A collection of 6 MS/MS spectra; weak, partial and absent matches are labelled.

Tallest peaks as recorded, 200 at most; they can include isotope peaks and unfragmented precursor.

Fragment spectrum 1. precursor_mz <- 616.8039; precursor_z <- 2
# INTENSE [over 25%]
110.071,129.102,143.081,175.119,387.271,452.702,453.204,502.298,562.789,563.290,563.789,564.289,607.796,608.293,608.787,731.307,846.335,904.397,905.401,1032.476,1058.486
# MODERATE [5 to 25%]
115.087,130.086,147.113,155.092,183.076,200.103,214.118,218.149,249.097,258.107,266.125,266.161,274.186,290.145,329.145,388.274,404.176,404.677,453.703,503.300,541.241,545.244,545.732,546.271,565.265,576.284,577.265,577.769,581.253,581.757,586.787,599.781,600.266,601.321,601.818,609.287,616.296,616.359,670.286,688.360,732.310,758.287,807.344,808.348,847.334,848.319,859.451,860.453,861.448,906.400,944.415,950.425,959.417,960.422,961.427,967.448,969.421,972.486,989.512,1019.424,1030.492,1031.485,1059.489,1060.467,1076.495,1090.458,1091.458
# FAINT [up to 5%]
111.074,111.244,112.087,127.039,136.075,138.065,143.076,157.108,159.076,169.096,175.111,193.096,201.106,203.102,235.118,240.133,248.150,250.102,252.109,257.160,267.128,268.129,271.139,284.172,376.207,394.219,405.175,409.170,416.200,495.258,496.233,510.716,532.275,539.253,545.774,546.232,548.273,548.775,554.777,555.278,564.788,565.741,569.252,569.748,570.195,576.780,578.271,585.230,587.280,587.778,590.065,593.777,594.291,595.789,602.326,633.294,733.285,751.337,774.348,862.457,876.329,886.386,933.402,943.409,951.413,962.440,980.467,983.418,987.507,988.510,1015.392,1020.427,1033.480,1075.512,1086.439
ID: HKQEADDIVR + a sodium ion in place of a proton (+21.982 Da) (site open) (90%)
From protein: Laminin subunit gamma-1 (LAMC1, P11047)
Species: Homo sapiens
Peak identities:
Imm-H	110.071
Imm-H 13C	111.074
Imm-R-NH3	112.087
y1-H2O+	157.108
y1+	175.119
b2-H2O+	248.150
y2-NH3+	257.160
b2+	266.161
y2+	274.186
b3-H2O+	376.207
y3+	387.271
y3+ 13C	388.274
b3+	394.219
y4+	502.298
y4+ 13C	503.300
b4+	545.244
y9++	548.273
y9++ 13C	548.775
prec-H2O++	607.796
prec-NH3++	608.293
y6+	688.360
b6+	731.307
b6+ 13C	732.310
b7+	846.335
b7+ 13C	847.334
y8-NH3+	950.425
b8+	959.417
b8+ 13C	960.422
y8+	967.448
a9+	1030.492
b9+	1058.486
b9+ 13C	1059.489

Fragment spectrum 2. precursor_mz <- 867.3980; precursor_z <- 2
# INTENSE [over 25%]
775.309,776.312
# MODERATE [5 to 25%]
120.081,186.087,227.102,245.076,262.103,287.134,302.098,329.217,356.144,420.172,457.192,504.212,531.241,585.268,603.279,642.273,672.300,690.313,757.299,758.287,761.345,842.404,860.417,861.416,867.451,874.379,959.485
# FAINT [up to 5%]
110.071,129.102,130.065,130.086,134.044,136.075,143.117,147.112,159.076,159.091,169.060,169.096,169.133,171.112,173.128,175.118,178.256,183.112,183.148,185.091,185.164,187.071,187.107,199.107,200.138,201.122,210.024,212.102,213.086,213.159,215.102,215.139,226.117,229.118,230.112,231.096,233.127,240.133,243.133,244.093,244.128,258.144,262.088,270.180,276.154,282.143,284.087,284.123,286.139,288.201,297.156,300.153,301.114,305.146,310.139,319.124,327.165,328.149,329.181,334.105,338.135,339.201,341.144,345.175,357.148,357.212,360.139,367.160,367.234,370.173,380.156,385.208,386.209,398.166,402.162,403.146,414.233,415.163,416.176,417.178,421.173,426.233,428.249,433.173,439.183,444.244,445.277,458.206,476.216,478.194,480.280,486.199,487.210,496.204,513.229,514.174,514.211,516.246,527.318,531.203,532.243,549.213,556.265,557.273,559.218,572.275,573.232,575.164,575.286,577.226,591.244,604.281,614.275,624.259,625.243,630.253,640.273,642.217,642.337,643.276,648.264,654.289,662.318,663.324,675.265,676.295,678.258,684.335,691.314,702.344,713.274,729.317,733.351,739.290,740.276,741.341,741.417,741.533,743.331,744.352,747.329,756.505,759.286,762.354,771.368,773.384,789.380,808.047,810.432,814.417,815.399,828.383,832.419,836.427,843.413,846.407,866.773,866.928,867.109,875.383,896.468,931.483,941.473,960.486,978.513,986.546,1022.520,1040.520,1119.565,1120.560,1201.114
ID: VSGISMDVAVPEETGQD (99%)
Elemental formula: C71H116N18O30S
From protein: Basement membrane-specific heparan sulfate proteoglycan core protein (HSPG2, P98160)
Species: Homo sapiens
Peak identities:
y1+	134.044
int GI-CO	143.117
int TG	159.076
b2-H2O+	169.096
int GI	171.112
int IS-CO	173.128
int IS-H2O	183.112
int GQ	186.087
b2+	187.107
int PE-CO	199.107
int IS	201.122
int ET-H2O	213.086
int DV	215.102
b3-H2O+	226.117
int PE	227.102
int ET	231.096
int SGI-H2O	240.133
y2-H2O+	244.093
b3+	244.128
y2-NH3+	245.076
int SGI	258.144
y2+	262.103
int VAV	270.180
int DVA	286.139
int TGQ	287.134
y3-H2O+	301.114
y3-NH3+	302.098
y3+	319.124
a4+	329.217
int SMD	334.105
int PEE-H2O	338.135
b4-H2O+	339.201
int SGIS	345.175
int PEE	356.144
int PEE 13C	357.148
b4+	357.212
int EET	360.139
int VAVP	367.234
int DVAV	385.208
int DVAV 13C	386.209
y4-H2O+	402.162
y4-NH3+	403.146
int ETGQ	416.176
int MDVA	417.178
y4+	420.172
y4+ 13C	421.173
b5-H2O+	426.233
int SMDV	433.173
b5+	444.244
int PEET	457.192
int PEETG	514.211
y5-H2O+	531.203
y5+	549.213
b6-H2O+	557.273
b6+	575.286
int PEETGQ	642.273
int PEETGQ 13C	643.276
a7+	662.318
a7+ 13C	663.324
b7-H2O+	672.300
y6+	678.258
b7+	690.313
b7+ 13C	691.314
y7-H2O+	757.299
y7-NH3+	758.287
y7-NH3+ 13C	759.286
b8-H2O+	771.368
y7+	775.309
y7+ 13C	776.312
b8+	789.380
a9+	832.419
b9-H2O+	842.404
b9-H2O+ 13C	843.413
b9+	860.417
b9+ 13C	861.416
y8+	874.379
y8+ 13C	875.383
b10-H2O+	941.473
b10+	959.485
b10+ 13C	960.486

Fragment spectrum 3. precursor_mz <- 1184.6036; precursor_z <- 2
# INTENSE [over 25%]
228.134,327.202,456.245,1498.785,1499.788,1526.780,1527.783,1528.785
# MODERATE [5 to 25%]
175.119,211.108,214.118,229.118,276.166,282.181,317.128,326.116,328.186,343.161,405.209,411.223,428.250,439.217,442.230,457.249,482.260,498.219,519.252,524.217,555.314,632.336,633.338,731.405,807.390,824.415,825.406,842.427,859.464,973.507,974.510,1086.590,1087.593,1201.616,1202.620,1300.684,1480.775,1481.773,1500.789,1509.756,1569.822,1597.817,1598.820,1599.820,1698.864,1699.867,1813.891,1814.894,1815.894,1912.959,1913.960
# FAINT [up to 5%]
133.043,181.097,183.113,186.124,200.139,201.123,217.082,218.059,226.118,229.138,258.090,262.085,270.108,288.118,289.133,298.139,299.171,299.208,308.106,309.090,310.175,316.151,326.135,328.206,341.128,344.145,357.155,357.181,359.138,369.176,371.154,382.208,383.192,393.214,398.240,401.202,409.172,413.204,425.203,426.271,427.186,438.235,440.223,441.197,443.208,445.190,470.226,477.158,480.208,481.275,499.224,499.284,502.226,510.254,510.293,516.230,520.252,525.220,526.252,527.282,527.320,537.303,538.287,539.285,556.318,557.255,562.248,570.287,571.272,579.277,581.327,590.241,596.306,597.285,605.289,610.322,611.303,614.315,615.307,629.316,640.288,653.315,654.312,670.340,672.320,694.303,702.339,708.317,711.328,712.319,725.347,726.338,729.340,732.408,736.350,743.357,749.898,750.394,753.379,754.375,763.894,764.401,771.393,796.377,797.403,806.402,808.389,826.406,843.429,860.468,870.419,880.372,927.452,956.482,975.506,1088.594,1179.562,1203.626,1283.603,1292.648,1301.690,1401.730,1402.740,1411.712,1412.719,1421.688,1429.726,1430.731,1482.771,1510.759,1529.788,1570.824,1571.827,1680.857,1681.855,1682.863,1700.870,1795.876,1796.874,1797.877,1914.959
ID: LNVEVDTAPT[+27.9949]VDLNQVLNETR (80%)
Peak identities:
y1+	175.119
int NV-CO	186.124
a2+	200.139
int VE-CO	201.123
b2-NH3+	211.108
int NV	214.118
int DT	217.082
b2+	228.134
int VE	229.118
b2+ 13C	229.138
int DTA-H2O	270.108
y2+	276.166
int DTA	288.118
int APT[+27.9949]	298.139
a3+	299.208
b3-NH3+	310.175
int VDT	316.151
int EVD-H2O	326.135
b3+	327.202
int VEV	328.186
b3+ 13C	328.206
int NVE	343.161
int EVD	344.145
y3+	405.209
a4+	428.250
b4-H2O+	438.235
b4-NH3+	439.217
b4-NH3+ 13C	440.223
int PT[+27.9949]VD	441.197
int NVEV	442.230
int EVDT	445.190
b4+	456.245
b4+ 13C	457.249
y4-NH3+	502.226
y4+	519.252
y4+ 13C	520.252
a5+	527.320
b5-H2O+	537.303
b5-NH3+	538.287
b5-NH3+ 13C	539.285
b5+	555.314
b5+ 13C	556.318
y5-NH3+	615.307
y5+	632.336
y5+ 13C	633.338
b6-NH3+	653.315
b6+	670.340
y6+	731.405
y6+ 13C	732.408
b7-H2O+	753.379
b7-H2O+ 13C	754.375
y13++	763.894
y13++ 13C	764.401
b7+	771.393
b8-H2O+	824.415
b8-NH3+	825.406
b8-NH3+ 13C	826.406
b8+	842.427
b8+ 13C	843.429
y7+	859.464
y7+ 13C	860.468
y8-NH3+	956.482
y8+	973.507
y8+ 13C	974.510
y8+ 13C2	975.506
y9+	1086.590
y9+ 13C	1087.593
y9+ 13C2	1088.594
y10+	1201.616
y10+ 13C	1202.620
y10+ 13C2	1203.626
y11+	1300.684
y11+ 13C	1301.690
y12-H2O+	1411.712
y12-H2O+ 13C	1412.719
y12+	1429.726
y12+ 13C	1430.731
y13+	1526.780
y13+ 13C	1527.783
y13+ 13C2	1528.785
y13+ 13C3	1529.788
y14+	1597.817
y14+ 13C	1598.820
y14+ 13C2	1599.820
y15-H2O+	1680.857
y15-H2O+ 13C	1681.855
y15-H2O+ 13C2	1682.863
y15+	1698.864
y15+ 13C	1699.867
y15+ 13C2	1700.870
y16-H2O+	1795.876
y16-H2O+ 13C	1796.874
y16-H2O+ 13C2	1797.877
y16+	1813.891
y16+ 13C	1814.894
y16+ 13C2	1815.894
y17+	1912.959
y17+ 13C	1913.960
y17+ 13C2	1914.959

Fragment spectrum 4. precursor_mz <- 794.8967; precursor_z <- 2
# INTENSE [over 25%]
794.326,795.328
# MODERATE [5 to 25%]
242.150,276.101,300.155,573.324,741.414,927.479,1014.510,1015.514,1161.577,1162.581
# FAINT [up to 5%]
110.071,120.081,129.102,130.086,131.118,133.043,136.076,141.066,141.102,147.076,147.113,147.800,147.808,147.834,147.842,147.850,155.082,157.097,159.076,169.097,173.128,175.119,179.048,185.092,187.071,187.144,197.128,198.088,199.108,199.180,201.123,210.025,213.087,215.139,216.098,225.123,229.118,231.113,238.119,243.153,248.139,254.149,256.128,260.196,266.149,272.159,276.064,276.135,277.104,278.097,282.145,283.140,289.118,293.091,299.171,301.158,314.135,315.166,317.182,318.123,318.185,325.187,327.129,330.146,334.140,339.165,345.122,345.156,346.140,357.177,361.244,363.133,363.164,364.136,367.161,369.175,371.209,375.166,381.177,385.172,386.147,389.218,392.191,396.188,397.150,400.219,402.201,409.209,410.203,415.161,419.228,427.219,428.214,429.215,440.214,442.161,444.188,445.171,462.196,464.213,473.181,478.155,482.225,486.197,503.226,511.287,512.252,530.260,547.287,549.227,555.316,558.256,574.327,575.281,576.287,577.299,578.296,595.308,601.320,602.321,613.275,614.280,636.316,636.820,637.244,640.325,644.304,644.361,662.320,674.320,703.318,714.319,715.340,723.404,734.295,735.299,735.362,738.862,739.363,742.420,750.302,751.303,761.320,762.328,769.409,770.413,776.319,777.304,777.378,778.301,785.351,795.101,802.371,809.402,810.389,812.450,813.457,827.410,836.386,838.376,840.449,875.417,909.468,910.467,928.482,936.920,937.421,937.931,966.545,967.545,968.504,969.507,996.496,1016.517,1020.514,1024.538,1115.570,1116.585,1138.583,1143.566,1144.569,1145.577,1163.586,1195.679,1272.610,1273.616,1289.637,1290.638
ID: ADLQFSS[+27.9949]APAPDTLK (90%)
Elemental formula: C70H109N17O25
From protein: Collagen alpha-4(IV) chain (COL4A4, P53420)
Species: Homo sapiens
Peak identities:
Imm-F	120.081
y1-H2O+	129.102
y1-NH3+	130.086
int AP-CO	141.102
y1+	147.113
a2+	159.076
int AP	169.097
int PD-CO	185.092
b2+	187.071
int TL-CO	187.144
int TL-H2O	197.128
int DL-CO	201.123
int PD	213.087
int TL	215.139
int DL	229.118
int LQ	242.150
int LQ 13C	243.153
int QF-CO	248.139
y2+	260.196
int PAP	266.149
a3+	272.159
int QF	276.135
b3-H2O+	282.145
b3+	300.155
b3+ 13C	301.158
int PDT	314.135
int QFS-H2O	345.156
int DLQ	357.177
y3+	361.244
int QFS	363.164
y7++	371.209
int PAPD	381.177
int APDT	385.172
int LQF	389.218
a4+	400.219
b4-H2O+	410.203
int PDTL	427.219
b4+	428.214
b4+ 13C	429.215
int PAPDT	482.225
a5+	547.287
y5-H2O+	555.316
b5-NH3+	558.256
y5+	573.324
y5+ 13C	574.327
b5+	575.281
b5+ 13C	576.287
int PAPDTL	595.308
y12-H2O++	636.316
y12-H2O++ 13C	636.820
b6-H2O+	644.304
y6+	644.361
b6+	662.320
y7-H2O+	723.404
y7+	741.414
y7+ 13C	742.420
y8+	812.450
y8+ 13C	813.457
y9-H2O+	909.468
y9-H2O+ 13C	910.467
y9+	927.479
y9+ 13C	928.482
y10-H2O+	996.496
y10+	1014.510
y10+ 13C	1015.514
y10+ 13C2	1016.517
y11-H2O+	1143.566
y11-H2O+ 13C	1144.569
y11-H2O+ 13C2	1145.577
y11+	1161.577
y11+ 13C	1162.581
y11+ 13C2	1163.586
y12-NH3+	1272.610
y12-NH3+ 13C	1273.616
y12+	1289.637
y12+ 13C	1290.638

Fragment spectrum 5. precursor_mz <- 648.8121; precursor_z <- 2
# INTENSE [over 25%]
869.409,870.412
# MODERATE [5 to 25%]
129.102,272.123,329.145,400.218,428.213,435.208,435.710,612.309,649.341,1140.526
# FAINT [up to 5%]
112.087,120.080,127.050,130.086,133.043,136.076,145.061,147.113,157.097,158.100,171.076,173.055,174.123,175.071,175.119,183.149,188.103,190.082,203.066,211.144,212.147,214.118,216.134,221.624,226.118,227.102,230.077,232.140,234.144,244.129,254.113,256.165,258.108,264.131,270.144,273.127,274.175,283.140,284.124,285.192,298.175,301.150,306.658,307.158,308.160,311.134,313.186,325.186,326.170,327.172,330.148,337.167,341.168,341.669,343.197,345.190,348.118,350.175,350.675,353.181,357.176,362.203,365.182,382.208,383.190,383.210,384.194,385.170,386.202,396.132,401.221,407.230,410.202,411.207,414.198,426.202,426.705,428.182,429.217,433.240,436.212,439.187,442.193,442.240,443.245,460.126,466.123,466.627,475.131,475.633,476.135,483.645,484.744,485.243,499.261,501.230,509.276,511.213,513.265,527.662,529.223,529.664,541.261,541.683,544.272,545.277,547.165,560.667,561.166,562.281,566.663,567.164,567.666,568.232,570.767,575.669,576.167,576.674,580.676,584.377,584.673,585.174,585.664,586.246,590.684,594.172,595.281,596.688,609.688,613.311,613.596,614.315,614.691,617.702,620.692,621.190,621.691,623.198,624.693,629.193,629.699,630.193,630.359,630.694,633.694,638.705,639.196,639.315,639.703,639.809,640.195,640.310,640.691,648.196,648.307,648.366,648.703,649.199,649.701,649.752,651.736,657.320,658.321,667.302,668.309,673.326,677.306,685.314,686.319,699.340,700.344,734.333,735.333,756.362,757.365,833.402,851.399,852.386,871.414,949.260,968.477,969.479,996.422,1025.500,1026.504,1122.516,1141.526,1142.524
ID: GVDGVP[+15.9949]GSP[+15.9949]GPP[+15.9949]GR (70%)
Peak identities:
Imm-R-NH3	112.087
int GS-H2O	127.050
a2+	129.102
int GS	145.061
b2+	157.097
b2+ 13C	158.100
int P[+15.9949]G	171.076
int DG	173.055
y1+	175.119
y2+	232.140
a3+	244.129
b3-H2O+	254.113
int P[+15.9949]GS	258.108
int GVP[+15.9949]	270.144
b3+	272.123
b3+ 13C	273.127
a4+	301.150
b4-H2O+	311.134
b4+	329.145
b4+ 13C	330.148
y7-H2O++	341.168
y7-H2O++ 13C	341.669
y3+	345.190
y7++	350.175
y7++ 13C	350.675
int VP[+15.9949]GS	357.176
int DGVP[+15.9949]	385.170
a5+	400.218
a5+ 13C	401.221
b5-H2O+	410.202
b5-H2O+ 13C	411.207
y9-H2O++	426.202
y9-H2O++ 13C	426.705
b5+	428.213
b5+ 13C	429.217
y9++	435.208
y9++ 13C	435.710
y9++ 13C2	436.212
y4+	442.240
y4+ 13C	443.245
y10++	484.744
y10++ 13C	485.243
y5+	499.261
a6+	513.265
b6+	541.261
y12++	570.767
y6-NH3+	595.281
y6+	612.309
y6+ 13C	613.311
y6+ 13C2	614.315
prec-H2O++	639.809
prec-H2O++ 13C	640.310
a8+	657.320
a8+ 13C	658.321
b8-H2O+	667.302
b8-H2O+ 13C	668.309
b8+	685.314
b8+ 13C	686.319
y7+	699.340
y7+ 13C	700.344
y8+	756.362
y8+ 13C	757.365
y9-H2O+	851.399
y9-NH3+	852.386
y9+	869.409
y9+ 13C	870.412
y9+ 13C2	871.414
y10+	968.477
y10+ 13C	969.479
y11+	1025.500
y11+ 13C	1026.504
y12+	1140.526
y12+ 13C	1141.526
y12+ 13C2	1142.524

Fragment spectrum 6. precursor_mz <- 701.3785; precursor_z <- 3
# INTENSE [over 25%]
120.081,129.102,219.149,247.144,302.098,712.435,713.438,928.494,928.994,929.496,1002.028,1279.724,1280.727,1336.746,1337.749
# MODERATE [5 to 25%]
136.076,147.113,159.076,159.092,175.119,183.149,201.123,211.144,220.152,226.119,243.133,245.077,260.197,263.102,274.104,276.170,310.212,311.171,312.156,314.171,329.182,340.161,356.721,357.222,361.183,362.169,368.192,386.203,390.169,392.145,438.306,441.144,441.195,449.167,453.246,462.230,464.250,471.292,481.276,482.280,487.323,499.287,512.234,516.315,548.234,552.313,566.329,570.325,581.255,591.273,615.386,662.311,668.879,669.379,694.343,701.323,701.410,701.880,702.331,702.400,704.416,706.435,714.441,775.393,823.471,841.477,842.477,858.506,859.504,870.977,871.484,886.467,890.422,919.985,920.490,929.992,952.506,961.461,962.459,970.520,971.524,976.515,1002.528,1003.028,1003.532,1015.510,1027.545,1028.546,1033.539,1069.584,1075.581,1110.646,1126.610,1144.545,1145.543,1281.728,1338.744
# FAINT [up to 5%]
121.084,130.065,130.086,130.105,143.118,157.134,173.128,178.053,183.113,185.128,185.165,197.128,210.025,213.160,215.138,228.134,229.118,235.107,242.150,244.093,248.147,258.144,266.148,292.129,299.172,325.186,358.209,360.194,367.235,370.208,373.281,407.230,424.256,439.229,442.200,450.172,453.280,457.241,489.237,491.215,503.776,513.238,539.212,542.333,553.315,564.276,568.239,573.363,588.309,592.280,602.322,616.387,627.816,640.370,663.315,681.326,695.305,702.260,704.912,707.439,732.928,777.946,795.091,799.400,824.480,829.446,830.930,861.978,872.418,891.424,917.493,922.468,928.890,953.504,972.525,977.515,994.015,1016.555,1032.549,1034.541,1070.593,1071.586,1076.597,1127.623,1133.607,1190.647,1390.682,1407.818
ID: VFDE[+57.0215]FKPLVEEPQNLIK (70%)
Peak identities:
Imm-F	120.081
Imm-F 13C	121.084
y1-H2O+	129.102
y1-NH3+	130.086
y1-H2O+ 13C	130.105
y1+	147.113
int PL-CO	183.149
int LV-CO	185.165
int VE-CO	201.123
int PL	211.144
int LV	213.160
a2+	219.149
a2+ 13C	220.152
int PQ	226.119
int NL	228.134
int VE	229.118
int FD-CO	235.107
b2+	247.144
b2+ 13C	248.147
y2+	260.197
int FD	263.102
int DE[+57.0215]-CO	274.104
int FK	276.170
int DE[+57.0215]	302.098
int PLV	310.212
int PQN	340.161
y6++	356.721
y6++ 13C	357.222
b3+	362.169
y3+	373.281
int KPLV	438.306
int FDE[+57.0215]	449.167
int FDE[+57.0215] 13C	450.172
int PQNL	453.246
y4+	487.323
b4+	548.234
int PQNLI	566.329
y5+	615.386
y5+ 13C	616.387
y11++	640.370
b5+	695.305
y12++	704.416
y12++ 13C	704.912
y6+	712.435
y6+ 13C	713.438
y6+ 13C2	714.441
y13++	777.946
b13-H2O++	799.400
y7-H2O+	823.471
y7-H2O+ 13C	824.480
y7+	841.477
y7+ 13C	842.477
y14-H2O++	861.978
y14++	870.977
y14++ 13C	871.484
y15-NH3++	919.985
y15-NH3++ 13C	920.490
y15++	928.494
y15++ 13C	928.994
y15++ 13C2	929.496
y15++ 13C3	929.992
y8-H2O+	952.506
y8-H2O+ 13C	953.504
y8+	970.520
y8+ 13C	971.524
y8+ 13C2	972.525
y16++	1002.028
y16++ 13C	1002.528
y16++ 13C2	1003.028
y16++ 13C3	1003.532
b8+	1033.539
b8+ 13C	1034.541
y9+	1069.584
y9+ 13C	1070.593
y11+	1279.724
y11+ 13C	1280.727
y11+ 13C2	1281.728
b11+	1390.682
y12+	1407.818

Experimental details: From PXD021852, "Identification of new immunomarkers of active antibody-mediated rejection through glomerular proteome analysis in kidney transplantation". Sample species: Homo sapiens. The protease here was trypsin. The data come from Orbitrap Fusion Lumos.